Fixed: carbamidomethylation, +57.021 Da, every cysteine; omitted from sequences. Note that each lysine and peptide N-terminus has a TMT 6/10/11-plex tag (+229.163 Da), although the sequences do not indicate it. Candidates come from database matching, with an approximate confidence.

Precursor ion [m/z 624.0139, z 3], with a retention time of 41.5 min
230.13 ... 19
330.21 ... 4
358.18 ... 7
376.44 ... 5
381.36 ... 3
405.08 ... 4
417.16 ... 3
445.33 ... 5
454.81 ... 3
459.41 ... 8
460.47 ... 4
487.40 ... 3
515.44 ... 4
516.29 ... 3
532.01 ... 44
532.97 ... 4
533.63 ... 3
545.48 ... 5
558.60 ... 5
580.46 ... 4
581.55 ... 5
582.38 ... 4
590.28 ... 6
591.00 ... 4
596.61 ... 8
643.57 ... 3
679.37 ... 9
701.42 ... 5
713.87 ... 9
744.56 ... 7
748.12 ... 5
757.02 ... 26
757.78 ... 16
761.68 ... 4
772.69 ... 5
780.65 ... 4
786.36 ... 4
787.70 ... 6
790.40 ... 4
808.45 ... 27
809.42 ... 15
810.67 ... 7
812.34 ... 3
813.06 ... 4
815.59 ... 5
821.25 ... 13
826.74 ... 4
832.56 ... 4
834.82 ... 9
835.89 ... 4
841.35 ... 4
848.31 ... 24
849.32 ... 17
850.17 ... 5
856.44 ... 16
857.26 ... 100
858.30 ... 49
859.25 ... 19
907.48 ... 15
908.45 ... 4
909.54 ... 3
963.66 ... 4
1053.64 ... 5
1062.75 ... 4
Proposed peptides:
  QSYAEVMATQKR, 99%
PTMs: only the fixed ones
Monoisotopic mass: 1869.0184 Da
Precursor mass error: +0.8 ppm
Explained intensity: 34%
Backbone bonds with an ion: 7 of 11
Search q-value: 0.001
From protein: PspA/IM30 family protein (PECAL_2P07960, A0A8J2SJN9)
Precursor neutral mass: 1869.020 Da
Assignments:
330.21: a1
358.18: b1
532.01: y7++
590.28: b3-H2O
596.61: y8++
679.37: b4
713.87: y10++
757.02: y11++
790.40: b5-H2O
808.45: b5
809.42: b5 iso1
832.56: y5
848.31: b11++
907.48: b6
908.45: b6 iso1
963.66: y6
1062.75: y7

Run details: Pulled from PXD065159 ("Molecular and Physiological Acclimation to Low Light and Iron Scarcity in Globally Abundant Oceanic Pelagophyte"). Taxon: Pelagomonas calceolata. Sample conditions: strain: CCMP1756; material: cells; medium: Aquil synthetic seawater; mixed conditions: iron replete, deplete and resupply at high and low light, day and night, plus pooled reference; fraction: 3. The digesting enzyme was trypsin. The instrument was LTQ Orbitrap Velos, and the fragmentation method was CID. Fragment masses are of low resolution, good to about 0.5 m/z.